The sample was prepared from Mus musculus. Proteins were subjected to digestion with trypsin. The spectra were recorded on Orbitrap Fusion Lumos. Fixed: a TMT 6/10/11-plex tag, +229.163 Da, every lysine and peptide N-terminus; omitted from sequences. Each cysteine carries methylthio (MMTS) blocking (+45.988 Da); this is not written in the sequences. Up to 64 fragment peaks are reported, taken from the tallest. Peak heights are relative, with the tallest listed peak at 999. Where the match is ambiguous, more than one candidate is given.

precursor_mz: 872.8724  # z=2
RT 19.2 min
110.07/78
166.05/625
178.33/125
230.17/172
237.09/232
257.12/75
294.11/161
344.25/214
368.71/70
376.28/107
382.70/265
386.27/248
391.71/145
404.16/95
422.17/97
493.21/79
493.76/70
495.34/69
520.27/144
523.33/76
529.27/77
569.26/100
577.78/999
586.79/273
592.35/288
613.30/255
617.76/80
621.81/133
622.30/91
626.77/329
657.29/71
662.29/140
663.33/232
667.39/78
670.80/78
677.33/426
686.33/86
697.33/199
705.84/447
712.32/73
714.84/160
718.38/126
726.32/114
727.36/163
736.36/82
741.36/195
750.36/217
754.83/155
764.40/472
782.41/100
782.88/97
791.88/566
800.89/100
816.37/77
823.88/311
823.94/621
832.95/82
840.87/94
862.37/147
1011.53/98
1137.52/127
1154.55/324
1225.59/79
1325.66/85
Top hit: RHS(+79.97)GDFGADAQGAM(+15.99) (confidence 0.99)
Mods: phosphorylation on S3 and oxidation on M14
Share of listed intensity explained: 57%
Protein: Myoglobin (Mb, P04247)
Position in protein: 119-132
Species: Mus musculus
Observed mass: 1743.730 Da
Cleavage: one end was not made by the enzyme
Matched peaks:
- 166.05: y1
- 237.09: y2
- 294.11: y3
- 422.17: y4
- 493.21: y5
- 386.27: b1
- 523.33: b2
- 862.37: b5
- 626.77: b9²⁺
- 662.29: b10²⁺
- 726.32: b11²⁺
- 754.83: b12²⁺
- 404.16: y4-H2O
- 592.35: b3-H3PO4
- 764.40: b5-H3PO4
- 520.27: b8-H3PO4²⁺
- 1154.55: b9-H3PO4
- 577.78: b9-H3PO4²⁺
- 617.76: b9-H2O²⁺
- 1225.59: b10-H3PO4
- 613.30: b10-H3PO4²⁺
- 677.33: b11-H3PO4²⁺
- 705.84: b12-H3PO4²⁺
- 741.36: b13-H3PO4²⁺
- 495.34: a2
- 823.88: prec-H3PO4²⁺
- 840.87: prec-CH4SO²⁺
- 257.12: internal-AQG
- 110.07: immonium H
- 230.17: cleaved tag